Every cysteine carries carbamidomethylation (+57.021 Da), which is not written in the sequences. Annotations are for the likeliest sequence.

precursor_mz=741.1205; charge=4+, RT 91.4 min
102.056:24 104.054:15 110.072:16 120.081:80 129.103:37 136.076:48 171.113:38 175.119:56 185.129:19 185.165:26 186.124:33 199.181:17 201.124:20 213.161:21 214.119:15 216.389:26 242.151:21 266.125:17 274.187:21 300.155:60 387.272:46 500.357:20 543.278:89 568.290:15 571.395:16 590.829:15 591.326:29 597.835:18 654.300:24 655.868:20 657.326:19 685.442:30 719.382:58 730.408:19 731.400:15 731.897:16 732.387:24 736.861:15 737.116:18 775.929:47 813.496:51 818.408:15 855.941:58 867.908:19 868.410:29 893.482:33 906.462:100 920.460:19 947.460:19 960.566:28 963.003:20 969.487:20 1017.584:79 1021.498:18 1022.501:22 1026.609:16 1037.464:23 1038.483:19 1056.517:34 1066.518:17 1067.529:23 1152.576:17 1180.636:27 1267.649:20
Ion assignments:
175.119: y1+ +R
597.835: y10++
719.382: y12++ +NE
775.929: y13++ +L
855.941: y14++ +C
906.462: y15++ +T
963.003: y16++ +L
1037.464: b9+
736.861: precursor-NH3++++
102.056: imm(E)
104.054: imm(M)
110.072: imm(H)
120.081: imm(F)
737.116: precursor-NH3++++ M+1
Top candidate: FSKVEDMAELTCLNEASVLHNLRER
Posterior probability: 90%
Lower-ranked matches: none
Molecular formula: C125H205N37O42S2
Calculated mass: 2960.4484 Da
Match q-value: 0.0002
From protein: Myosin-11 (Myh11, O08638)
Location: 84-108
Organism: Mus musculus
Probable second peptide in the scan: LGEYGFQNAILVR (2+), giving b2+ 171.113, y2+ 274.187, b3+ 300.155, y3+ 387.272, y4+ 500.357, y5+ 571.395, y7+ 813.496, y8+ 960.566, y9+ 1017.584

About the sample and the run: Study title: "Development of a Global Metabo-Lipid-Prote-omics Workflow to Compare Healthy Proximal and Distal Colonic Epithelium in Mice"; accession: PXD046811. The sample was prepared from Mus musculus. Sample conditions: genotype: wild type; health: healthy. Protease: trypsin. The mass spectrometer used was Q Exactive HF-X, with HCD as the fragmentation method.